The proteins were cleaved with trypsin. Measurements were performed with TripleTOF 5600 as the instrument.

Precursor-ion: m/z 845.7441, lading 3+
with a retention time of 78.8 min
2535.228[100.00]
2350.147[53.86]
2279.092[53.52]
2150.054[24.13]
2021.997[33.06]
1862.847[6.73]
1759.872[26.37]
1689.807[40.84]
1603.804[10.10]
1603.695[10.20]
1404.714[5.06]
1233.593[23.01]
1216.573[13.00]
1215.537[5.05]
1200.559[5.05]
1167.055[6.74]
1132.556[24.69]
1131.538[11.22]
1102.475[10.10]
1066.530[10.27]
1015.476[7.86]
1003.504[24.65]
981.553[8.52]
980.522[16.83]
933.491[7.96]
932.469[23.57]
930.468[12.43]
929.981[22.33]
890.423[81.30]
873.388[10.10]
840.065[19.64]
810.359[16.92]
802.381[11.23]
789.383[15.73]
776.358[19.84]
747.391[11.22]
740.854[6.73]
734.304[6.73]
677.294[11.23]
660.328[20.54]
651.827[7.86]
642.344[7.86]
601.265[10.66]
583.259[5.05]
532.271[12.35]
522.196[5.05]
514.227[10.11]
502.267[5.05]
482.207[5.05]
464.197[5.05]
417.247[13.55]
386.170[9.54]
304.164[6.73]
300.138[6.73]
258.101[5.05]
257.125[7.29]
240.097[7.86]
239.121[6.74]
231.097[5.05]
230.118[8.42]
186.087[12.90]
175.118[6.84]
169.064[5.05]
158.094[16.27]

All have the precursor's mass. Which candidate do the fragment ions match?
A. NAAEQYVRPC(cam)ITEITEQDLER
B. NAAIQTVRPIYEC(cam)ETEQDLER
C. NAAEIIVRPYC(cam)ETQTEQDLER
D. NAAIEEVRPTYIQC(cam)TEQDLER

It's A: NAAEQYVRPC(cam)ITEITEQDLER. How many b and y ions match? 25 for A, 11 for B, 13 for C and 12 for D.

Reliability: firm, 99%
Annotation: a_2 = 158.094 | b_2-NH3 = 169.064 | y_1 = 175.118 | b_2 = 186.087 | internal TE = 231.097 | b_3-NH3 = 240.097 | b_3 = 257.125 | y_2 = 304.164 | b_4 = 386.170 | y_3 = 417.247 | b_5 = 514.227 | y_4 = 532.271 | internal PC(cam)ITE = 601.265 | b_11^2 = 651.827 | y_5 = 660.328 | b_6 = 677.294 | b_7 = 776.358 | y_6 = 789.383 | y_13^2 = 802.381 | precursor-NH3^3 = 840.065 | y_7-NH3 = 873.388 | y_7 = 890.423 | y_15^2 = 929.981 | b_8 = 932.469 | y_8 = 1003.504 | y_17-H2O^2 = 1066.530 | y_18-NH3^2 = 1131.538 | y_9 = 1132.556 | y_19-NH3^2 = 1167.055 | y_10-NH3 = 1216.573 | y_10 = 1233.593 | y_14 = 1759.872 | y_16 = 2021.997 | y_17 = 2150.054 | y_18 = 2279.092 | y_19 = 2350.147 | precursor = 2535.228